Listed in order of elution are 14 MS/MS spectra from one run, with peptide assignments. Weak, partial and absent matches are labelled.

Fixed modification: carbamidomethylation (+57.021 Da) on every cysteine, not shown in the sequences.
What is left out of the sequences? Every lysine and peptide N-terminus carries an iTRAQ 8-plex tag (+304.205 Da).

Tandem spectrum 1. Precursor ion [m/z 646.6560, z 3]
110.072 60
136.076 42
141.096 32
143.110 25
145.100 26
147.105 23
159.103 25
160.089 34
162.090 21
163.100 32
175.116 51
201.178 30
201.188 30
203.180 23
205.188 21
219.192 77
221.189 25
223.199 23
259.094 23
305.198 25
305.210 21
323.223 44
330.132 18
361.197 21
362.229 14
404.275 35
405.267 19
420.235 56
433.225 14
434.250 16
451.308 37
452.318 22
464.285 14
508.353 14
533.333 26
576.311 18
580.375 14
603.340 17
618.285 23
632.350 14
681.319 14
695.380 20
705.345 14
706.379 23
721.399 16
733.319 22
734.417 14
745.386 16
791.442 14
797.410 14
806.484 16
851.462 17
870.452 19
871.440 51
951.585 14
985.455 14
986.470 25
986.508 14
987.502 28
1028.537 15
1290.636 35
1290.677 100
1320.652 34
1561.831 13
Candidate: RMELIEEDAENER - 90%
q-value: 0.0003; Residues the ladder does not order: R1-E3, L4-E7, A9-E12
Explained peaks: 175.12 y1; 618.29 y5; 733.32 y6; 721.40 b3; 361.20 b3++; 603.34 b7++; 1320.65 b8

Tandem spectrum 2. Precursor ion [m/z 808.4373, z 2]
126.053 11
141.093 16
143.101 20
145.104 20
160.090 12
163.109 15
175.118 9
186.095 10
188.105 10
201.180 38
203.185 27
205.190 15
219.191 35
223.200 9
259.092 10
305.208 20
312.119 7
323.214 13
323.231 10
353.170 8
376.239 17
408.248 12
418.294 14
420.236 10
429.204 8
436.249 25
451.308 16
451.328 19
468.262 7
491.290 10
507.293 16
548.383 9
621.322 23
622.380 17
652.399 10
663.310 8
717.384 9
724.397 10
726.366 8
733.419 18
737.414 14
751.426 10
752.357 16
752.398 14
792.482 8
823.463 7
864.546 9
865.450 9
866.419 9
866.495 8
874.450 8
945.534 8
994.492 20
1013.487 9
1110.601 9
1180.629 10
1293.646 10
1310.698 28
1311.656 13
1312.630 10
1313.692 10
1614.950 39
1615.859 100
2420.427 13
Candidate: MANMLEGGGK - 99%
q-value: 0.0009; Protein: Uncharacterized protein (Ahy_A04g017068, A0A445D9V5); Residues the ladder does not order: none
Explained peaks: 451.31 y1; 622.38 y4; 751.43 y5; 1180.63 y9; 436.25 b1; 507.29 b2; 621.32 b3; 752.36 b4; 865.45 b5; 994.49 b6; 733.42 y5-H2O; 408.25 a1; 1615.86 prec; 305.21 intact tag

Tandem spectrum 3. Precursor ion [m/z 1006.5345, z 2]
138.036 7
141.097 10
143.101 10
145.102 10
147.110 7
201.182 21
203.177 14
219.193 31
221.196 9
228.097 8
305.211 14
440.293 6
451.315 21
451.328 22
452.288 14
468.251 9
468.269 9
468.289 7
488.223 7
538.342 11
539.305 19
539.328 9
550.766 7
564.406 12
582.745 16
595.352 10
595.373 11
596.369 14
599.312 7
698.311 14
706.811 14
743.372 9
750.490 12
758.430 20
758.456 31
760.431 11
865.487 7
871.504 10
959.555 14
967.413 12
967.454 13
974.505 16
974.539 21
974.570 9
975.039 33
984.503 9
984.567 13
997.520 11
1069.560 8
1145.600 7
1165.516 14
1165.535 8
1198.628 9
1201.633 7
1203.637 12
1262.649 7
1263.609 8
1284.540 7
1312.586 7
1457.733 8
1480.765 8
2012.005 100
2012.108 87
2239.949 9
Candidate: YAGM(+15.99)LQYDGELK - 90%
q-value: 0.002; Residues the ladder does not order: G3-M4, L5-Q6, D8-E10
Explained peaks: 451.32 y1; 564.41 y2; 865.49 y5; 468.27 b1; 539.31 b2; 743.37 b4; 984.50 b6; 997.52 prec-H2O++; 305.21 intact tag

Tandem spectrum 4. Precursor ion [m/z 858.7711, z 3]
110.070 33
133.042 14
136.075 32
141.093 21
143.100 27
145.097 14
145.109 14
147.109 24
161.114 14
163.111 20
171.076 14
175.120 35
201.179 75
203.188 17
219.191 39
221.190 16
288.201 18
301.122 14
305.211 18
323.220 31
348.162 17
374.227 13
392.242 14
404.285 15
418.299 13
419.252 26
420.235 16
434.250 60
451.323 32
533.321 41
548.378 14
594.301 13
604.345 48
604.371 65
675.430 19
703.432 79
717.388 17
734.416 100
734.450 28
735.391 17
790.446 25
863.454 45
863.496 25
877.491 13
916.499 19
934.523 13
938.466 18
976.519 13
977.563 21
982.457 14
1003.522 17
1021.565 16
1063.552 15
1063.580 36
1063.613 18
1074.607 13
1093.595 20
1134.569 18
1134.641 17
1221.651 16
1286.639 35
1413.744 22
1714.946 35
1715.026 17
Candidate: EVAVSSGSACTSASLEPSYVLR - 99%
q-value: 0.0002; Protein: Aminotransferase class V domain-containing protein (Ahy_B05g079754, A0A444ZAT5); Residues the ladder does not order: A9-T11, S12-A13, S14-L15, P17-V20
Explained peaks: 175.12 y1; 288.20 y2; 734.42 y6; 863.45 y7; 1063.58 y9; 1221.65 y11; 434.25 b1; 533.32 b2; 604.37 b3; 703.43 b4; 790.45 b5; 877.49 b6; 934.52 b7; 1021.57 b8; 717.39 y6-NH3; 916.50 b7-H2O; 1003.52 b8-H2O; 675.43 a4; 133.04 C(cam) immonium; 136.08 Y immonium; 305.21 intact tag

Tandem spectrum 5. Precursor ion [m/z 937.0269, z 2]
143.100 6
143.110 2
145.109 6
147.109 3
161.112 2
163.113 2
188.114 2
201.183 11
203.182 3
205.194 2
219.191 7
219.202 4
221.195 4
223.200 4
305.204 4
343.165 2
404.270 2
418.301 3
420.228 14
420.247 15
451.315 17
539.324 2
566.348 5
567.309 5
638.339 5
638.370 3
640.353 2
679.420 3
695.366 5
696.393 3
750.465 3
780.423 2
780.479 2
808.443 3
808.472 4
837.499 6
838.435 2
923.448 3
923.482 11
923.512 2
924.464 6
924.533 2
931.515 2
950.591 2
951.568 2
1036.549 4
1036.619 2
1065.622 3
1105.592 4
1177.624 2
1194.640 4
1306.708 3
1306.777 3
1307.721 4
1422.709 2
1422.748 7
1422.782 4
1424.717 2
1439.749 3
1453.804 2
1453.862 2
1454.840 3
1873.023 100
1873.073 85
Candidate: DFAGLDISALDK - 99%
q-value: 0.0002; Residues the ladder does not order: none
Explained peaks: 451.32 y1; 566.35 y2; 679.42 y3; 750.47 y4; 837.50 y5; 950.59 y6; 1065.62 y7; 1306.78 y10; 1453.80 y11; 420.25 b1; 567.31 b2; 638.34 b3; 695.37 b4; 808.44 b5; 923.48 b6; 1036.55 b7; 1194.64 b9; 1307.72 b10; 1422.75 b11; 1105.59 b8-H2O

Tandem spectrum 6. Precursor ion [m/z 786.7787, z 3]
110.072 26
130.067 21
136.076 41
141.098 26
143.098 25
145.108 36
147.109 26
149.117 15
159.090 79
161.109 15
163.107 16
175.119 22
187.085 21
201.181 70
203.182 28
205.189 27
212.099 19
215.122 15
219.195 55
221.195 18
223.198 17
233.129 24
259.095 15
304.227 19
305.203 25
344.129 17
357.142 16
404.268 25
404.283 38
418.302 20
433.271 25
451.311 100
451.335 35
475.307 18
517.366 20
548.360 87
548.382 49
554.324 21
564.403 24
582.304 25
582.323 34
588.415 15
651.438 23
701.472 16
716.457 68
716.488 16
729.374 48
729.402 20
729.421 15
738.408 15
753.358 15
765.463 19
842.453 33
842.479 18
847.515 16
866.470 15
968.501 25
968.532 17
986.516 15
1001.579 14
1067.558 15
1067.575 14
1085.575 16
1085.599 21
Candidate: NYFIGSVLSGGGSVPAPK - 90%
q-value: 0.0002; Residues the ladder does not order: N1-Y2, G5-S6, L8-V14, P15-A16
Explained peaks: 451.31 y1; 548.36 y2; 716.46 y4; 582.32 b2; 729.37 b3; 842.48 b4; 986.52 b6; 1085.60 b7; 968.50 b6-H2O; 1067.58 b7-H2O; 554.32 a2; 136.08 Y immonium

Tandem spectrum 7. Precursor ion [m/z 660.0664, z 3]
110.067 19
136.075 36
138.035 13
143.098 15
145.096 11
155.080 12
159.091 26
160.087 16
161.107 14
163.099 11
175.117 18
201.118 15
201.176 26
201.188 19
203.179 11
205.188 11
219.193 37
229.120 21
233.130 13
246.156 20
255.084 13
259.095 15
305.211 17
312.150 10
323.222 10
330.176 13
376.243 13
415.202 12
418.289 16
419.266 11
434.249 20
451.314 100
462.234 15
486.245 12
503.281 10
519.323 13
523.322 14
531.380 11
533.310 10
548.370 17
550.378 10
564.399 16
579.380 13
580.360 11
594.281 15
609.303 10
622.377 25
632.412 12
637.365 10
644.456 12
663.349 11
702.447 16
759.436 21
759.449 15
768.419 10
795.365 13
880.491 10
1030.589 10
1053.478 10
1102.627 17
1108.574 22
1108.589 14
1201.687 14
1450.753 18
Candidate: ILLLDDDVVVQK - 99%
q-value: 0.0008; Residues the ladder does not order: L4-D7
Explained peaks: 451.31 y1; 579.38 y2; 418.29 b1; 531.38 b2; 644.46 b3; 1102.63 b7; 1201.69 b8; 305.21 intact tag

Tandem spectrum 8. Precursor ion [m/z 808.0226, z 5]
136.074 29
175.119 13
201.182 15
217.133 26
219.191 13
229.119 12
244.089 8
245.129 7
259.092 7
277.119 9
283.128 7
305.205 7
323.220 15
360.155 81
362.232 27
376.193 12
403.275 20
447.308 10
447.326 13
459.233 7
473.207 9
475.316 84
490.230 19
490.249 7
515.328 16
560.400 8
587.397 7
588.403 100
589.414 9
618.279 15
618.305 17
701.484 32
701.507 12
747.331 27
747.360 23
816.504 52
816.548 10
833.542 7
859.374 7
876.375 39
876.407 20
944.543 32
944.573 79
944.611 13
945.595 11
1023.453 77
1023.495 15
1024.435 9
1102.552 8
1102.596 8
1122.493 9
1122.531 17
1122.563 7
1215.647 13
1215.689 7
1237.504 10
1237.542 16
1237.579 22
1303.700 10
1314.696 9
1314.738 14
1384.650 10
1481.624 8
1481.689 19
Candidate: DLIKCGGMKGIIIDQPFDVFEEQNSNR - 90%
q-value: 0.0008; Protein: Protein argonaute (Ahy_A07g031552, A0A445C479); Residues the ladder does not order: D1-Q15, P16-F17, S25-N26
Explained peaks: 175.12 y1; 376.19 y3; 490.23 y4; 618.31 y5; 747.33 y6; 876.38 y7; 1023.45 y8; 1122.53 y9; 1237.54 y10; 1481.69 y12; 473.21 y4-NH3; 1023.50 y17-H2O++; 360.16 internal PFD

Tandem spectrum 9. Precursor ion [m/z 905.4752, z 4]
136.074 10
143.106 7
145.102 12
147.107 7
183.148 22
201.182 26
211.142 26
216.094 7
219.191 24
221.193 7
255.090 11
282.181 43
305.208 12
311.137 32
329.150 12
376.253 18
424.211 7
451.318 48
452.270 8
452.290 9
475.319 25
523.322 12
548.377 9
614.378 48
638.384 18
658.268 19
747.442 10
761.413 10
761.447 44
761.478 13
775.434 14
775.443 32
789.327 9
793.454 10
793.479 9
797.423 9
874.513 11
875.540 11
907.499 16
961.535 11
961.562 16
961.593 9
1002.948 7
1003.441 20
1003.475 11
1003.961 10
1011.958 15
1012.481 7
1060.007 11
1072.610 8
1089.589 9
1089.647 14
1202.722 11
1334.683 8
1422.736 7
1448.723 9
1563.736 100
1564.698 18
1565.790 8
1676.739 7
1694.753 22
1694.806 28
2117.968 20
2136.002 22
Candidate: AVYHMPTTENDMPSGSIPLALQSLFYK - 99%
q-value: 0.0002; Residues the ladder does not order: M5-E9, P13-S16, P18-A20, L21-Q22, S23-L24
Explained peaks: 451.32 y1; 614.38 y2; 761.45 y3; 961.56 y5; 1202.72 y7; 1422.74 y23++; 376.25 b1; 475.32 b2; 638.38 b3; 775.44 b4; 1334.68 b9; 1448.72 b10; 1563.74 b11; 1694.81 b12; 1011.96 b16++; 2136.00 b17; 1072.61 y6-NH3; 1676.74 b12-H2O; 1002.95 b16-H2O++; 1003.44 b16-NH3++; 2117.97 b17-H2O; 1060.01 b17-NH3++; 747.44 a4; 282.18 internal PLA; 523.32 internal PLALQ; 658.27 internal PTTEND; 136.07 Y immonium

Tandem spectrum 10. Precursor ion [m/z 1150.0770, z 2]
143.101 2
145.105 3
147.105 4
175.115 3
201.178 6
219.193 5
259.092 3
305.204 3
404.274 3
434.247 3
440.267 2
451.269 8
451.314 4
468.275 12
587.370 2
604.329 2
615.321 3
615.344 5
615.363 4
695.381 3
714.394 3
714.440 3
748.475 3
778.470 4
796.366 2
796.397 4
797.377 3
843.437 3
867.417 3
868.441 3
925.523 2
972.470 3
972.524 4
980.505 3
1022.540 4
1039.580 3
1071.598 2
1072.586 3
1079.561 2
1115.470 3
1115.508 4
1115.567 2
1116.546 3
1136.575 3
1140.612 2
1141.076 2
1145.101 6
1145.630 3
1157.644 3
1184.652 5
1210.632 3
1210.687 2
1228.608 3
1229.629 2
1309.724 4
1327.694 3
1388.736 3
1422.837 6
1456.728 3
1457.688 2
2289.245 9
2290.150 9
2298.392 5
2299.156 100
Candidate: YFVEEVIGFDETDLYR - 90%
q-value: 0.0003; Residues the ladder does not order: V3-V6, G8-F9, E11-D13, L14-R16
Explained peaks: 451.27 y3; 796.40 y6; 1115.51 y9; 1228.61 y10; 468.28 b1; 615.34 b2; 1184.65 b7; 1388.74 b9; 434.25 y3-NH3; 1141.08 prec-H2O++; 2299.16 prec

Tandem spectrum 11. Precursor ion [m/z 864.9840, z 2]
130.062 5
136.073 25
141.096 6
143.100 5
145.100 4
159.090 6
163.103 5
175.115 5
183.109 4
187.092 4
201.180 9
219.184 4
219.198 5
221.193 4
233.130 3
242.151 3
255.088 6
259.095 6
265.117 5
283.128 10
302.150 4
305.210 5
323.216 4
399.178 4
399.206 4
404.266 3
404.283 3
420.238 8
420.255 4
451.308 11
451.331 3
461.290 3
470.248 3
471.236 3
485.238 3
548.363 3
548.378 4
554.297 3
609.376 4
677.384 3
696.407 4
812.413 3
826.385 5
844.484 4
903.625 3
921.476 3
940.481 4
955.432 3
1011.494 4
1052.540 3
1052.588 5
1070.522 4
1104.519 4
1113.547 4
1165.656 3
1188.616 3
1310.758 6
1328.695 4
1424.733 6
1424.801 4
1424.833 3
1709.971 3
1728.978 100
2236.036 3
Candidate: DYNELLLYLLR - 90%
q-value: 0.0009; Residues the ladder does not order: Y2-E4, L7-Y8, L9-R11
Explained peaks: 420.24 b1; 826.39 b4; 1052.54 b6; 1328.70 b8; 1728.98 prec; 136.07 Y immonium; 305.21 intact tag

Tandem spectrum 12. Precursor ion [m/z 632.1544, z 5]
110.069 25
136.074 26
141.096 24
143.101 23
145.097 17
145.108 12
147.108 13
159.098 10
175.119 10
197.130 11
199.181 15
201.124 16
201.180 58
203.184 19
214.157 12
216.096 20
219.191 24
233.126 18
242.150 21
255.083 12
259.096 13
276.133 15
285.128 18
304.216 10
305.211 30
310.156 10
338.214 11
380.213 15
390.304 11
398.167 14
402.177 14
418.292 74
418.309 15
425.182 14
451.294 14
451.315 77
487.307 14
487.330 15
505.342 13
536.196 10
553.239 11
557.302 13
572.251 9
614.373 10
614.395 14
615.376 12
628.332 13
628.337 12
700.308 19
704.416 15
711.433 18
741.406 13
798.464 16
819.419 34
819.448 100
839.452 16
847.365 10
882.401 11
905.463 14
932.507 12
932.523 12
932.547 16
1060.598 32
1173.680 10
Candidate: ISQADIQLLLFQDTAHFLSPYK - 90%
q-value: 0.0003; Residues the ladder does not order: S2-A4, L9-L18
Explained peaks: 451.32 y1; 614.37 y2; 711.43 y3; 798.46 y4; 418.29 b1; 704.42 b4; 819.45 b5; 932.55 b6; 1060.60 b7; 1173.68 b8; 615.38 b3-H2O; 390.30 a1; 110.07 H immonium; 136.07 Y immonium; 305.21 intact tag

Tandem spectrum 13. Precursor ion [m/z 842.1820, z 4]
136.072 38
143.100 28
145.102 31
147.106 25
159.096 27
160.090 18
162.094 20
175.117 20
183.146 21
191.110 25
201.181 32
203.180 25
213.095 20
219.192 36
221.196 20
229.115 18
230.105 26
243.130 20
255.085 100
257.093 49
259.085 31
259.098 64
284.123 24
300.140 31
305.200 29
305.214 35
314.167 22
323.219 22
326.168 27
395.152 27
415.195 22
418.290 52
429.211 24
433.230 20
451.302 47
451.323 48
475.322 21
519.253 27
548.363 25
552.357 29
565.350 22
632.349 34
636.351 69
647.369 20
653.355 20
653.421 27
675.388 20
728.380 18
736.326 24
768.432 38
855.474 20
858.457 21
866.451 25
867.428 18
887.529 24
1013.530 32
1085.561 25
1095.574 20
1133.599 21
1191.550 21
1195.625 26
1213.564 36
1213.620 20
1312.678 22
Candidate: LPCLPGELPTLNDWENHLTTIFPEVR - 45%
Explained peaks: 175.12 y1; 728.38 y12++; 418.29 b1; 675.39 b3; 1195.63 y10-NH3; 305.21 intact tag

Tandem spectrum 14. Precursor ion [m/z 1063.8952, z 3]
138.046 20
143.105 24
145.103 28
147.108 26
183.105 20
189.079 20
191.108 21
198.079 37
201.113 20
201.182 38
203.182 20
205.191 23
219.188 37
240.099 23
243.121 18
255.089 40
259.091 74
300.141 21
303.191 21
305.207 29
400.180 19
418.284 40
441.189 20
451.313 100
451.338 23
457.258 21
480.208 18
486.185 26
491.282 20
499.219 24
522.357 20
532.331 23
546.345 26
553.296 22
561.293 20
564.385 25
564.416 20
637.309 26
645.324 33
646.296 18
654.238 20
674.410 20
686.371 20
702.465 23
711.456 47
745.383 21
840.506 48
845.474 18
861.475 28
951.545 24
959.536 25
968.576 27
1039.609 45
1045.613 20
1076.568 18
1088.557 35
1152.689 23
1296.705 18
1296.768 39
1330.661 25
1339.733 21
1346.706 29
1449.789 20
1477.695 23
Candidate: LQQGGGGGEQGGFLGM(+15.99)VGSLAQEFLK - 90%
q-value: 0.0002; Protein: Peptidase C14 caspase domain-containing protein (Ahy_B01g056446, A0A445AYU9); Residues the ladder does not order: L1-Q2, Q10-G12, F13-V17, G18-S19, E23-L25
Explained peaks: 451.31 y1; 840.51 y4; 968.58 y5; 1039.61 y6; 1152.69 y7; 1296.77 y9; 546.35 b2; 674.41 b3; 845.47 b6; 959.54 b8; 1088.56 b9; 1330.66 b12; 951.55 y5-NH3

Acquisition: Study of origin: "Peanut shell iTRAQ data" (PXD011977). The sample comes from Arachis hypogaea. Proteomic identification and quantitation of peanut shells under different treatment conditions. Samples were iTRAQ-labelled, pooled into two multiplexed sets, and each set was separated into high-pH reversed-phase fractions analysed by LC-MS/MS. Conditions of this sample: run type: fraction series; material: shell; extract: high-pH reversed-phase peptide fraction; itraq channels: mixed treatment conditions. The protease here was trypsin. The data come from TripleTOF 5600.